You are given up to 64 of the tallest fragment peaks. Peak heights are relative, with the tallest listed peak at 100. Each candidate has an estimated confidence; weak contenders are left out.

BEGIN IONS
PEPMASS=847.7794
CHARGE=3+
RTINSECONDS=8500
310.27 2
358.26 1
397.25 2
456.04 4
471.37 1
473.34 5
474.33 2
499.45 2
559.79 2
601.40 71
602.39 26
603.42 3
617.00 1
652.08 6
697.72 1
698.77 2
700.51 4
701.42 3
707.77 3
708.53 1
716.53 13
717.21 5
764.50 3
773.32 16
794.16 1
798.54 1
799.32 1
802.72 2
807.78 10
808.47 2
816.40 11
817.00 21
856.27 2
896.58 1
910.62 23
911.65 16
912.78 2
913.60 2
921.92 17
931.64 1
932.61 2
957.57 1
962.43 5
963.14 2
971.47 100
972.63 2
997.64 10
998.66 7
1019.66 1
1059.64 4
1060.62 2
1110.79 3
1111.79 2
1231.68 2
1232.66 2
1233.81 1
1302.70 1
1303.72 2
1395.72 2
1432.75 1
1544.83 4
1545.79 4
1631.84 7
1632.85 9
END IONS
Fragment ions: 601.40 [y5+]; 700.51 [y6+]; 910.62 [y8+]; 456.04 [y8++]; 997.64 [y9+]; 1110.79 [y10+]; 358.26 [b1+]; 471.37 [b2+]; 1059.64 [b7+]; 1302.70 [b9+]; 652.08 [b9++]; 1544.83 [b11+]; 773.32 [b11++]; 1631.84 [b12+]; 816.40 [b12++]; 921.92 [b14++]; 971.47 [b15++]; 807.78 [b12-H2O++]; 716.53 [b4+ or b10++]; 911.65 [y8+ iso1]; 998.66 [y9+ iso1]; 1060.62 [b7+ iso1]; 1111.79 [y10+ iso1]; 1545.79 [b11+ iso1]
Putative IDs:
  [TMT6plex]-QLMNQSQNEELSPLVPVETR (confidence 0.99)
Modified residues: a TMT 6/10/11-plex tag on the N-terminus; Theoretical neutral mass: 2540.3107 Da; Error: +2.2 ppm; Matched intensity: 72%; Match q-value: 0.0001; Precursor neutral mass: 2540.316 Da; Order not shown by the fragments: M3-Q7, N8-E9, P13-L14, P16-R20

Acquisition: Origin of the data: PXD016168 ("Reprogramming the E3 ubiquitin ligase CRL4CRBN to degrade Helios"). The analysed material came from Homo sapiens. Sample conditions: run type: fraction series; strain: Jurkat; material: cells; health: T-cell acute lymphoblastic leukemia cell line; time: 4 hours; tmt channels: vehicle (DMSO) x3, ALV1 1 µM, ALV2 1 µM; fraction: 14. Enzymatic digestion was performed using trypsin. Fragmentation: CID; instrument: Orbitrap Fusion Lumos. Fragment tolerance: 0.5 m/z.